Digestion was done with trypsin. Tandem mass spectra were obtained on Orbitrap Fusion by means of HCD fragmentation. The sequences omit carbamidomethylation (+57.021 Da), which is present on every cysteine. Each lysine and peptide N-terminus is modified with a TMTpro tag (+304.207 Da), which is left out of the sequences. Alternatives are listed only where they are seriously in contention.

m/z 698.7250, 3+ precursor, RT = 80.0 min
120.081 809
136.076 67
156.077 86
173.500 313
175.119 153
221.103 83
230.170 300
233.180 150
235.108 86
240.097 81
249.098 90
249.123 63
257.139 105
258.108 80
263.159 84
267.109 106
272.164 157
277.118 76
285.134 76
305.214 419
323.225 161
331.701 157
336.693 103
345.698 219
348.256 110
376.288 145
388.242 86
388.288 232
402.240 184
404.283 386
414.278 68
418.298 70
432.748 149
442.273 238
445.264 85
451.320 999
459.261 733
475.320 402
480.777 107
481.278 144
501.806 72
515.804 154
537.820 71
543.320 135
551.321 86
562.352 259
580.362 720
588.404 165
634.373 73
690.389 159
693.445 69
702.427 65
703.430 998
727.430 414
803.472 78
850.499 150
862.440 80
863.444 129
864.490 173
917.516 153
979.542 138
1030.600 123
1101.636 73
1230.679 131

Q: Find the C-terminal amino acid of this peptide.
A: That is lysine (K).

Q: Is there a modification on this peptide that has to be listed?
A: No modification to report.

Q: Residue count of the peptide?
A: 12 residues in total.

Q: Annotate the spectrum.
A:
451.320	y1
580.362	y2
727.430	y3
864.490	y4
432.748	y4^2+
442.273	b1
543.320	b2
272.164	b2^2+
690.389	b3
345.698	b3^2+
803.472	b4
402.240	b4^2+
917.516	b5
459.261	b5^2+
1030.600	b6
515.804	b6^2+
1101.636	b7
551.321	b7^2+
1230.679	b8
562.352	y2-18
263.159	b2-18^2+
336.693	b3-18^2+
414.278	a1
249.098	int EH-18
249.123	int TF
257.139	int HF-28
267.109	int EH
277.118	int FE
285.134	int HF
120.081	imm F
305.214	cleaved tag

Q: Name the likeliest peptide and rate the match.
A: HTFLNIAEHFEK 99%

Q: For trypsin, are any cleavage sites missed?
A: There are none.

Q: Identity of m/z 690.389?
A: The ion observed at m/z 690.389 is b3. It represents the first 3 residues (HTF), charge 1+.